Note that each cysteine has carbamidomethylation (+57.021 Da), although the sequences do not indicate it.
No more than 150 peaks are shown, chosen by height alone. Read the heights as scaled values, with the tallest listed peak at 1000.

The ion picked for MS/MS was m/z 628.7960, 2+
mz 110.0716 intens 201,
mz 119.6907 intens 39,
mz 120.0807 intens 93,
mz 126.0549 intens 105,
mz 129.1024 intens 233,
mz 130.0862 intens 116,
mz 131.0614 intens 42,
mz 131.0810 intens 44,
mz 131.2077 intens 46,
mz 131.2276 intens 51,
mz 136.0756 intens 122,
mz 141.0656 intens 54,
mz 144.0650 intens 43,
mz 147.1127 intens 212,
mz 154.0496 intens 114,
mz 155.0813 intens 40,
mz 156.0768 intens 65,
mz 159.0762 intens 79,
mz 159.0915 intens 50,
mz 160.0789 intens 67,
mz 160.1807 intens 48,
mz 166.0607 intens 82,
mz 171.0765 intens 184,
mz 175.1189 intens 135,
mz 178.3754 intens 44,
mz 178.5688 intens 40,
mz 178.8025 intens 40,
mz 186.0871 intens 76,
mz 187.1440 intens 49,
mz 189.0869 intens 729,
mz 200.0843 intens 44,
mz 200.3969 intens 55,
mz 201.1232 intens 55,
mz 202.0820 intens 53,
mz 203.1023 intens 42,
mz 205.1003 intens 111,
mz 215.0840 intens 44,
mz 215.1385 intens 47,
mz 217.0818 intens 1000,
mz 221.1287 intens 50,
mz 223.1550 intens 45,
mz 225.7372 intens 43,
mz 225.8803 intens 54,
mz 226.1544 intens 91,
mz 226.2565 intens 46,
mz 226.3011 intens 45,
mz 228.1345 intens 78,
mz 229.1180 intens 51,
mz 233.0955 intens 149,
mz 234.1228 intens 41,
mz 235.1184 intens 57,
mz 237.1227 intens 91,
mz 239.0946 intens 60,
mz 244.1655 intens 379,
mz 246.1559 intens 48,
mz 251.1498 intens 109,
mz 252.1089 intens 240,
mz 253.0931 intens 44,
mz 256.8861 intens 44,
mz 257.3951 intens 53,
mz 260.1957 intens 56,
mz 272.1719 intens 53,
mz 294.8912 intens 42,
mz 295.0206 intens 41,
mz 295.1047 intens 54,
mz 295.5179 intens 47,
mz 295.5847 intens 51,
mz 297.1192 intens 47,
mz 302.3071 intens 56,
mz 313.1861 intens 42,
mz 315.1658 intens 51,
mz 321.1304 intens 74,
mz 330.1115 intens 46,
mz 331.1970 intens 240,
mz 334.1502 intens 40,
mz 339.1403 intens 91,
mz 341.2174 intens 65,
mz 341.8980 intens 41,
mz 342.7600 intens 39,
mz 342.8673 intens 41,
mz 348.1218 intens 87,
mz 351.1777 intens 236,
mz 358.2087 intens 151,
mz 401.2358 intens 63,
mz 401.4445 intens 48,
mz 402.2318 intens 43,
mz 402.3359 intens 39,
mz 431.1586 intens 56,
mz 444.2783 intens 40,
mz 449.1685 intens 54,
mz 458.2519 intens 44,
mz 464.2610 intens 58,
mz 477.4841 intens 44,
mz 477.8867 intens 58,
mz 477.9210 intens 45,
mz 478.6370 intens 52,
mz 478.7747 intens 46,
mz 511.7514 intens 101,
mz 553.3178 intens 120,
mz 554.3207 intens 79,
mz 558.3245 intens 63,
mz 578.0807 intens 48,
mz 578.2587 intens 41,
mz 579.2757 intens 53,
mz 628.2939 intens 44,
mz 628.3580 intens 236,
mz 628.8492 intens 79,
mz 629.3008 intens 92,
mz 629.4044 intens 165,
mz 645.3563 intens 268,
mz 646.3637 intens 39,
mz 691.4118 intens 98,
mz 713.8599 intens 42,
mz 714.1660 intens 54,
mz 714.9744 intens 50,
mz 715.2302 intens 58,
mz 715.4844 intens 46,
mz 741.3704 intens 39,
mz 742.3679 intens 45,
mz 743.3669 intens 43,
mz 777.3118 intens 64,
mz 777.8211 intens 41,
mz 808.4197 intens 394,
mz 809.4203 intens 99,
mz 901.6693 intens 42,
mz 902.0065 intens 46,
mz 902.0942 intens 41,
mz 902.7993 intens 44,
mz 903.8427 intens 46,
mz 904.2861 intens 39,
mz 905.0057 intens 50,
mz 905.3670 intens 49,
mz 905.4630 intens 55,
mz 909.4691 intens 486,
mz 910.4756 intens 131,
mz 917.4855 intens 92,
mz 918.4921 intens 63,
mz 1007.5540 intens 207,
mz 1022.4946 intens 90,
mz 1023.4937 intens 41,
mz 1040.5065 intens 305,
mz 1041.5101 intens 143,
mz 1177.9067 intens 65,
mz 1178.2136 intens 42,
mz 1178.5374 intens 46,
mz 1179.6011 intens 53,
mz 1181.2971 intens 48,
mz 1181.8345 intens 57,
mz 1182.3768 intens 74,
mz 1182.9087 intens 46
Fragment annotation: 129.1024 is y(1)-18 | 130.0862 is y(1)-17 | 136.0756 is immonium Y | 147.1127 is y(1) | 189.0869 is a(2) | 201.1232 is internal-LS | 202.0820 is internal-SN | 205.1003 is internal-MT-28 | 215.0840 is internal-MT-18 | 217.0818 is b(2) | 226.1544 is y(2)-18 | 228.1345 is internal-NL | 233.0955 is internal-MT | 244.1655 is y(2) | 313.1861 is y(3)-18 | 315.1658 is internal-SNL | 330.1115 is b(3)-18 | 331.1970 is y(3) | 348.1218 is b(3) | 431.1586 is b(4)-18 | 444.2783 is y(4) | 449.1685 is b(4) | 511.7514 is y(9)-18(2+) | 558.3245 is y(5) | 645.3563 is y(6) | 646.3637 is y(6) isotope | 808.4197 is y(7) | 809.4203 is y(7) isotope | 909.4691 is y(8) | 910.4756 is y(8) isotope | 1022.4946 is y(9)-18 | 1023.4937 is y(9)-18 isotope | 1040.5065 is y(9) | 1041.5101 is y(9) isotope
Candidate peptides:
#1 SEMTYSNLSPK 99%
Modifications: none; Chemical formula: C53H85N13O20S; Error: +1.6 ppm; Share of listed intensity explained: 45%; Bond coverage: 9 of 10; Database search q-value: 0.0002; Source protein: Acetylglutamate kinase arg6 (A0A0F7SRB3); Protein positions: 619-629; Organism: Phaffia rhodozyma; Precursor neutral mass: 1255.577 Da

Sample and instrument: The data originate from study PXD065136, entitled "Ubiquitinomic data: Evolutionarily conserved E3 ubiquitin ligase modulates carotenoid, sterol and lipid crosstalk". Species of origin: Phaffia rhodozyma. The study asks how the E3 ubiquitin ligase PTR1 regulates carotenoid, sterol and lipid metabolism in the astaxanthin-producing yeast Xanthophyllomyces dendrorhous. Ubiquitinated peptides from wild-type strain CBS 6938 cells were compared with those from a PTR1-disrupted mutant. Digestion protease: trypsin. Data were collected with HCD fragmentation on Q Exactive HF-X.